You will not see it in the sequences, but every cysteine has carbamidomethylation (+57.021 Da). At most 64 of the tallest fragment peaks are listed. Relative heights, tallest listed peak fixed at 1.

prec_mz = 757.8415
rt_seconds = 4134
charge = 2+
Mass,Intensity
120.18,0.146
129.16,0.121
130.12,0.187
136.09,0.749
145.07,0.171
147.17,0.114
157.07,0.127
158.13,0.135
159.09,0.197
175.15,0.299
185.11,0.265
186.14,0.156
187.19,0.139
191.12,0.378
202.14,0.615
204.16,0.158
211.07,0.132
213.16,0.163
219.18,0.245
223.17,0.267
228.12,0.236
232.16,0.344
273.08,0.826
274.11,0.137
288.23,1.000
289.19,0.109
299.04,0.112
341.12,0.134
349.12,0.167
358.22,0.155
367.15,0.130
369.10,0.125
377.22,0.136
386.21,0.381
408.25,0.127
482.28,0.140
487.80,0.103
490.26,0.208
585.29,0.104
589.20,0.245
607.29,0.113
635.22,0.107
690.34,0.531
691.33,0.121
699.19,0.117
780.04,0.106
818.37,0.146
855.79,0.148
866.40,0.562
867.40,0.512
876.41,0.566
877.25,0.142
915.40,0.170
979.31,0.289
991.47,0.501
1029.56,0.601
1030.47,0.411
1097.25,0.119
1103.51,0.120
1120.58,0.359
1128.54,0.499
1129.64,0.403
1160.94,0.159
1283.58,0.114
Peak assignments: 175.15 = y1+; 288.23 = y2+; 490.26 = y4+; 589.20 = y5+; 690.34 = y6+; 876.41 = y7+; 991.47 = y8+; 1120.58 = y9+; 1283.58 = y10+; 145.07 = b2+; 232.16 = b3+; 157.07 = y1-H2O+; 158.13 = y1-NH3+; 386.21 = y3-NH3+; 1103.51 = y9-NH3+; 377.22 = b4-H2O+; 204.16 = a3+; 367.15 = a4+; 136.09 = immonium Y; 159.09 = immonium W; 691.33 = y6+ isotope; 877.25 = y7+ isotope
Matches:
#1 SGSYEDWTVSDLR, 99%
Formula: C65H95N17O25
Monoisotopic mass: 1513.6685 Da
Precursor error: -0.0 ppm
Intensity explained: 41%
Bond coverage: 10 of 12
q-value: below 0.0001
Precursor neutral mass: 1513.668 Da
Order not shown by the fragments: S1-G2, S10-D11

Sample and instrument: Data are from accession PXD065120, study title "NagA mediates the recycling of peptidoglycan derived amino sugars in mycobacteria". Sample from Mycolicibacterium smegmatis. Sample conditions: material: whole cells; medium: Middlebrook 7H9; time: mid-exponential phase (OD600 0.8); genotype: nagA deletion mutant. Proteins were proteolysed with trypsin. For these measurements the instrument was Orbitrap Fusion. Fragment masses are of low resolution, good to about 0.5 m/z.